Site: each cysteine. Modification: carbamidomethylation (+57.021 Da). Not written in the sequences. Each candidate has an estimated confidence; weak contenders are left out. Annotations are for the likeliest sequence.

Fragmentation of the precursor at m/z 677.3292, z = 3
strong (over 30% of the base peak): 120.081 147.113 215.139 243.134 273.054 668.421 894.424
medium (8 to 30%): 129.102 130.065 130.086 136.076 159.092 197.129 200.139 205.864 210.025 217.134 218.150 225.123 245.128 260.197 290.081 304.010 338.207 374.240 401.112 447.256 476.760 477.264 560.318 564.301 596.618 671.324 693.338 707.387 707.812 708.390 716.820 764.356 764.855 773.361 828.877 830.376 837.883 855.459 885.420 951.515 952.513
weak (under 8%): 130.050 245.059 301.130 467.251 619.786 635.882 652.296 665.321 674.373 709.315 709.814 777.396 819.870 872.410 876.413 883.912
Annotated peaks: {"147.113": "y1 +K", "218.150": "y2 +A", "477.264": "y5 +TGT", "564.301": "y6 +S", "693.338": "y7 +E", "716.820": "y14²⁺", "773.361": "y15²⁺ +L", "837.883": "y16²⁺ +E", "894.424": "y17²⁺ +L", "596.618": "y17³⁺", "243.134": "b2 +EL", "129.102": "y1-H2O", "130.086": "y1-NH3", "200.139": "y2-H2O", "707.812": "y14-H2O²⁺", "764.356": "y15-H2O²⁺", "764.855": "y15-NH3²⁺", "828.877": "y16-H2O²⁺", "885.420": "y17-H2O²⁺", "225.123": "b2-H2O", "338.207": "b3-H2O", "467.251": "b4-H2O", "215.139": "a2", "671.324": "precursor-H2O³⁺"}
Candidates:
- ELLELEALSMAVESTGTAK plus a calcium ion in place of two protons (+37.947 Da), site not determined	0.90
Precursor neutral mass: 2028.966 Da

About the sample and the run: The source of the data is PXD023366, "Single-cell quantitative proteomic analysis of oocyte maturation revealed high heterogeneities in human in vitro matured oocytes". Sample species: Homo sapiens. Single-cell label-free proteomics compared human oocytes at the germinal vesicle (immature) stage with metaphase II oocytes matured in vitro or in vivo, to describe protein changes during maturation and heterogeneity of in vitro matured oocytes. Several oocytes were often taken from the same donor. Recorded for this sample: material: oocyte (single cell); time: metaphase II; treatment: in vivo maturation. The peptides result from digestion with trypsin. Tandem mass spectra were obtained on Q Exactive HF by means of HCD fragmentation.